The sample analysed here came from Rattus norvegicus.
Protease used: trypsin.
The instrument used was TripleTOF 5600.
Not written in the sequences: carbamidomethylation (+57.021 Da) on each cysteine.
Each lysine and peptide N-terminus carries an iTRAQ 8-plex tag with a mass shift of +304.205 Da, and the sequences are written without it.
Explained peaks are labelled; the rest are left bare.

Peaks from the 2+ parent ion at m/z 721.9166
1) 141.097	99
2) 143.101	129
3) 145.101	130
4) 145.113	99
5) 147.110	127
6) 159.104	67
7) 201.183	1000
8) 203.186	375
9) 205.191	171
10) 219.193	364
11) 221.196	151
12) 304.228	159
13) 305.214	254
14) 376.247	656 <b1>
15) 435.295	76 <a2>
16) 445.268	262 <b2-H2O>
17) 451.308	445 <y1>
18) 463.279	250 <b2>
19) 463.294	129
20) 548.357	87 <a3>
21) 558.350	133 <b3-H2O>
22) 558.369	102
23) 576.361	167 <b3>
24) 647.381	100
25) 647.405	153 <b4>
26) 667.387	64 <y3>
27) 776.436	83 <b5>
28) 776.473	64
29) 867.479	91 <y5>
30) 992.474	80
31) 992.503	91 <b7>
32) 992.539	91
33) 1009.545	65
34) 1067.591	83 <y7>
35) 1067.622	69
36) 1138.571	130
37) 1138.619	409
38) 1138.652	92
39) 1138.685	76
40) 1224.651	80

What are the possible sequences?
{"ASLAETDK": "99%"}

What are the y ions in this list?
y1, y3, y5 and y7.

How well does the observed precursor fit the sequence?
The computed m/z is 721.9192; the error is therefore -3.6 ppm.

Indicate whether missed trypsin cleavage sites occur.
None.